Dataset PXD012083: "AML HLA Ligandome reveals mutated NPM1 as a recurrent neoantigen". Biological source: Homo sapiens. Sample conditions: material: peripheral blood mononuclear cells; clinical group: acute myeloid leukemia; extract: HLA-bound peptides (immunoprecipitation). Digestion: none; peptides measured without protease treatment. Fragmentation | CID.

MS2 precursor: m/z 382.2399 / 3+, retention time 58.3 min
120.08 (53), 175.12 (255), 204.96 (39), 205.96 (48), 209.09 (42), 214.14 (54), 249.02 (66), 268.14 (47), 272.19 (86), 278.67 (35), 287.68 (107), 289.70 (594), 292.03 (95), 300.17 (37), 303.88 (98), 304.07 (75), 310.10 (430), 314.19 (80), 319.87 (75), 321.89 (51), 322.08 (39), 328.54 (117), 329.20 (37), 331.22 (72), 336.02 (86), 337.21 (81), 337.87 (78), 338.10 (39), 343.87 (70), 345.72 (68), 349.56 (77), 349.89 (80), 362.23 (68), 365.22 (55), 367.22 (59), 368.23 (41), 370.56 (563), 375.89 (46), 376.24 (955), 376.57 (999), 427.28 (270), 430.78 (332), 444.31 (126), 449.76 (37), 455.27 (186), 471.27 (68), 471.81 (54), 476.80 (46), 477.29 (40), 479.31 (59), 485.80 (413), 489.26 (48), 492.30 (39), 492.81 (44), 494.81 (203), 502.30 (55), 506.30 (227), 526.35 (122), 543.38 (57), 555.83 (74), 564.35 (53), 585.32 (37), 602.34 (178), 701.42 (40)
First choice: QRGLFVIRR [confident, 99%]
Calculated monoisotopic mass: 1143.6989 Da
Error: -0.9 ppm
Bond coverage: 6 of 8
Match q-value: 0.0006
Protein: Sin3 histone deacetylase corepressor complex component SDS3 (SUDS3, Q9H7L9)
Protein positions: 316-324
Peak assignments: y1 = 175.12 | y2 = 331.22 | y3 = 444.31 | y4 = 543.38 | y4^2 = 272.19 | y5^2 = 345.72 | y7^2 = 430.78 | b4 = 455.27 | b5 = 602.34 | b8^2 = 485.80 | y3-NH3 = 427.28 | y3-NH3^2 = 214.14 | y4-NH3 = 526.35 | y5-NH3^2 = 337.21 | b2-NH3 = 268.14 | b5-NH3 = 585.32 | b8-H2O^2 = 476.80 | b8-NH3^2 = 477.29 | a3 = 314.19 | precursor-H2O^3 = 376.24 | precursor-NH3^3 = 376.57 | immonium F = 120.08